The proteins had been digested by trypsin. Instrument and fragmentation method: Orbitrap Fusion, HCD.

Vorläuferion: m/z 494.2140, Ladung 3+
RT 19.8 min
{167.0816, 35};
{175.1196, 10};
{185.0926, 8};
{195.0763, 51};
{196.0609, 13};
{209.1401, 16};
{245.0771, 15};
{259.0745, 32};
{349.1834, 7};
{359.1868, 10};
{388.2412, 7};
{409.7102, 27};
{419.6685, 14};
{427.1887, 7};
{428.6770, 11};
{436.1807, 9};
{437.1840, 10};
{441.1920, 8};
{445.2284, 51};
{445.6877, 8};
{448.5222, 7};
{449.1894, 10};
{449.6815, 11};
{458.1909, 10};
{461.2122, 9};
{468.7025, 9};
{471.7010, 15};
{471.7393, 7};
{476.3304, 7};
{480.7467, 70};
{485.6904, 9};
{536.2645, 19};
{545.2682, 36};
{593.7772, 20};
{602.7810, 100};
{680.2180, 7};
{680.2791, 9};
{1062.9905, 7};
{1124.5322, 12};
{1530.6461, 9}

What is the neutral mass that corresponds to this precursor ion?
Evaluating 3 × (m/z − 1.00728) gives 1479.620 Da.

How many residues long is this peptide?
Residues: 13.

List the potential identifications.
EM(+15.99)DEAATAEERGR - very strong

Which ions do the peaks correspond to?
175.1196 = y1+, 245.0771 = int(DE), 259.0745 = b2-H2O+, 359.1868 = y6++, 388.2412 = y3+, 409.7102 = y7++, 445.2284 = y8++, 471.7393 = y9-H2O++, 480.7467 = y9++, 536.2645 = y10-H2O++, 545.2682 = y10++, 593.7772 = y11-H2O++, 602.7810 = y11++

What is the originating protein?
Eukaryotic translation initiation factor 4 gamma 1 (EIF4G1, Q04637), residues 867 to 879.

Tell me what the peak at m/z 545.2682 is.
The peak at m/z 545.2682 is assigned to y10++, which represents the last 10 residues (EAATAEERGR), charge 2+.

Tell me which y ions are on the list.
y1, y3, y6, y7, y8, y9, y10 and y11.